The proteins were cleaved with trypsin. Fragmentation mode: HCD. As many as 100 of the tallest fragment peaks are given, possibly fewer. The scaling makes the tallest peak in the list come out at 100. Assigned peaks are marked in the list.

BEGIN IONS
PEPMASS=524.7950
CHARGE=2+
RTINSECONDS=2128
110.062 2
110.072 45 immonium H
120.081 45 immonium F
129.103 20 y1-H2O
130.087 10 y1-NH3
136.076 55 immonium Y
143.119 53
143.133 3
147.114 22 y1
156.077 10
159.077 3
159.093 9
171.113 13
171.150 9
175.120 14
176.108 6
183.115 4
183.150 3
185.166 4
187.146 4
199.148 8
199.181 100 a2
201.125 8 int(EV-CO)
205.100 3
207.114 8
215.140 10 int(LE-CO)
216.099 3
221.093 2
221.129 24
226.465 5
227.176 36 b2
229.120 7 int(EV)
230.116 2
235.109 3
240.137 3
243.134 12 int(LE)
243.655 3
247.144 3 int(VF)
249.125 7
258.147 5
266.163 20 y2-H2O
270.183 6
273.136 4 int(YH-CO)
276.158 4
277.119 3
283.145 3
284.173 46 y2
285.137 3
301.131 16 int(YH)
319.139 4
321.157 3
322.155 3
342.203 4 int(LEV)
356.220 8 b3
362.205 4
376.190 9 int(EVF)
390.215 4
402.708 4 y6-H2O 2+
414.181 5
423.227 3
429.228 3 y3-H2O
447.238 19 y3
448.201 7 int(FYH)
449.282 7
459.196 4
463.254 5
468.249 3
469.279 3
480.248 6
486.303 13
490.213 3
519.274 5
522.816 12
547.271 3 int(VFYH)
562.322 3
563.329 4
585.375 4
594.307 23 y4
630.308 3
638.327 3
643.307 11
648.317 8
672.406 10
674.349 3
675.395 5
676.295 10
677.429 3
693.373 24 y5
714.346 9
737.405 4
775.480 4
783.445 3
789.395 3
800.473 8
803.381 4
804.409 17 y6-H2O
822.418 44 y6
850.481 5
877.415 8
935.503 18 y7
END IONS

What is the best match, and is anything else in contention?
LLEVFYHK
Estimated confidence: almost certain, 99%
Lower-ranked matches: none close

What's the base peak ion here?
The ion a2 accounts for m/z 199.181: the first 2 residues (LL), charge 1+, minus CO.